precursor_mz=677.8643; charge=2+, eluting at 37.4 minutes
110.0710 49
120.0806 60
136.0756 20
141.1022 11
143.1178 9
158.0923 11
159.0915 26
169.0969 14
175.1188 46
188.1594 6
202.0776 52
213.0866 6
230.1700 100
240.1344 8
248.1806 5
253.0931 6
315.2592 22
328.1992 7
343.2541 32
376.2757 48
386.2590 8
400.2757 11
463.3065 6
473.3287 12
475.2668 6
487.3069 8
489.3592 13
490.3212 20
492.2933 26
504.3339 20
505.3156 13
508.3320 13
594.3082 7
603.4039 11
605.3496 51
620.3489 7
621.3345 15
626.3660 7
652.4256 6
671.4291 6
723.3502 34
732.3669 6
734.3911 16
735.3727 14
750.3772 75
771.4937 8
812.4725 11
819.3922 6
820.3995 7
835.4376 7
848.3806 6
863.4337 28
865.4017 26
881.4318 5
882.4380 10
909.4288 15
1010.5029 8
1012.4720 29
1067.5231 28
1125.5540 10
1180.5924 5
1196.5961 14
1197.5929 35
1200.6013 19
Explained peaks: 120.0806 F immonium | 158.0923 y1-NH3 | 175.1188 y1 | 230.1700 cleaved tag | 315.2592 a1 | 328.1992 y3-NH3 | 343.2541 b1 | 475.2668 y4-NH3 | 490.3212 b2 | 492.2933 y4 | 605.3496 b3 | 621.3345 y5 | 732.3669 y6-H2O | 734.3911 b4 | 750.3772 y6 | 835.4376 a5 | 848.3806 y7-NH3 | 863.4337 b5 | 865.4017 y7 | 1010.5029 b6 | 1012.4720 y8 | 1067.5231 b7
ID: (tmt)-IFN(deam)EEFGIR [confident]
PTMs: a TMT 6/10/11-plex tag on the N-terminus and deamidation on N3 | Molecular formula: C60[13C]4H96N13[15N]O18 | Calculated monoisotopic mass: 1353.7132 Da | Explained intensity: 51% | Cleavages seen: 8 of 8 | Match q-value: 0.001 | Precursor neutral mass: 1353.714 Da

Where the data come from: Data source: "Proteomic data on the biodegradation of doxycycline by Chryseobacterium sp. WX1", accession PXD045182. Origin (species): Chryseobacterium sp. P567. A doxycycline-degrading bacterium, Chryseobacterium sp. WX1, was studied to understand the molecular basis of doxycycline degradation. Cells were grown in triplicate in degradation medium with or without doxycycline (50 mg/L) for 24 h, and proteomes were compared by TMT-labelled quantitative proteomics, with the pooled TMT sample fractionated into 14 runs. Sample conditions: strain: WX1; material: cells; time: 24 h; medium: doxycycline degradation medium. Protease used: trypsin. Tandem mass spectra were obtained on Orbitrap Exploris 480 by means of HCD fragmentation.